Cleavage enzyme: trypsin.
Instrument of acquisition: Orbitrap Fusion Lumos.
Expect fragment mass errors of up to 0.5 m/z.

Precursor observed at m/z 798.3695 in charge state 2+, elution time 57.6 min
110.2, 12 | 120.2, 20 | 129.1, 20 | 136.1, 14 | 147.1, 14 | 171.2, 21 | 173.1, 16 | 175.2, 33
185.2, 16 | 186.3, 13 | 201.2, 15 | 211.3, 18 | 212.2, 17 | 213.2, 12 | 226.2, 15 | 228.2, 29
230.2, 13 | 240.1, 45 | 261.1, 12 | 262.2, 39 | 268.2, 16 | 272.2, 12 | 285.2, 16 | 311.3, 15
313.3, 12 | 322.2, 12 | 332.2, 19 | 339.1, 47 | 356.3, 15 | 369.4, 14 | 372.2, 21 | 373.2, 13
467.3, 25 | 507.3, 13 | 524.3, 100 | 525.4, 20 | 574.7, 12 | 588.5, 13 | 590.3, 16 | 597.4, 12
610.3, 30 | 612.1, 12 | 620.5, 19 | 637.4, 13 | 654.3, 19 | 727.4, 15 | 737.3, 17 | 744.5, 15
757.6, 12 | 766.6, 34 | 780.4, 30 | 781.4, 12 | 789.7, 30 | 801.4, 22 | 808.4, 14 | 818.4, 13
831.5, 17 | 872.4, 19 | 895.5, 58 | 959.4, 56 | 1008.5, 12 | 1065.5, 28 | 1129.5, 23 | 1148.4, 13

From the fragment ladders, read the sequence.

The neutral mass is 1594.724 Da for the 2+ precursor at m/z 798.3695.

For the y series, read from the C-terminus and start from water plus a proton (19.018):
y1 175.2: +156.2 = R
y2 322.2: +147.0 = F
y4 597.4: +275.2 = possibly C(+57.02) + D, or F + K/Q, or K/Q + M(+15.99)
y5 654.3: +56.9 = G
y6 801.4: +147.1 = perhaps F, or M(+15.99)
y7 872.4: +71.0 = A
y8 959.4: +87.0 = S
y10 1129.5: +170.1 = possibly A + V, or G + L/I
Last y -> MH+ (whole peptide): 466.2 = an open gap

b ions in order from the N-terminus, measured from a proton (1.007):
b? 240.1: +239.1 = an open gap
b? 339.1: +99.0 = V
b? 467.3: +128.2 = K/Q
b? 524.3: +57.0 = G
b? 637.4: +113.1 = L/I

Combined: <239.1>V(K/Q)GLSA<147.1>G<275.2>FR. These steps give only the mass of each gap. L stands for leucine or isoleucine, which have the same mass.

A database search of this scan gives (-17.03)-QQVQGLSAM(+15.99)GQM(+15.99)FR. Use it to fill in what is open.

239.1 = (-17.03)-QQ (calculated 239.091)
147.1 = M(+15.99) (calculated 147.035)
275.2 = QM(+15.99) (calculated 275.094)
Its calculated mass is 1594.723 Da, and the precursor gives 1594.724.

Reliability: 0.99
Labelled peaks:
ion	m/z
y1	175.2
y2	322.2
y4	597.4
y5	654.3
y6	801.4
y7	872.4
y8	959.4
y10	1129.5
b2	240.1
b3	339.1
b4	467.3
b5	524.3
b6	637.4
b5-NH3	507.3
a3	311.3
p-H2O++	789.7
imm(F)	120.2
b5 M+1	525.4